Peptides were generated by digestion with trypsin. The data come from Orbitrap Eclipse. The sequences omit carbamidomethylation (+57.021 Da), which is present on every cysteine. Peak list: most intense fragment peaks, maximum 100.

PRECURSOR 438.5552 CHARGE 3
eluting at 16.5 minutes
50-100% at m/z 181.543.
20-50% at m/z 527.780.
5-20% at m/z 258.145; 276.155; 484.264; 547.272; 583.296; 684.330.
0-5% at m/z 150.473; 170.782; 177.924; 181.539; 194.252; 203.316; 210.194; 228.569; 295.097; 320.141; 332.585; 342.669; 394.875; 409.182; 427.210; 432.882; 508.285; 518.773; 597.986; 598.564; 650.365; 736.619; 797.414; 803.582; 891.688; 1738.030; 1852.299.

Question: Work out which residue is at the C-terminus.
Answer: K (lysine).

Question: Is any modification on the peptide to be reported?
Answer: Nope.

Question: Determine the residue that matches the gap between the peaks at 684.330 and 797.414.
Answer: The gap amounts to 113.084; the matching residue is leucine or isoleucine (L/I) at residue mass 113.084.

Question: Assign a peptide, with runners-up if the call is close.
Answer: MQSGIIHAAEEK
Confidence in the match: 99%
Other candidates: none

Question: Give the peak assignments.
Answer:
258.145	y2-H2O
276.155	y2
342.669	y6++
394.875	y11+++
409.182	internal-HAAE
432.882	precursor-NH3+++
484.264	y9++
518.773	y10-H2O++
527.780	y10++
547.272	y5
583.296	y11-NH3++
684.330	y6
797.414	y7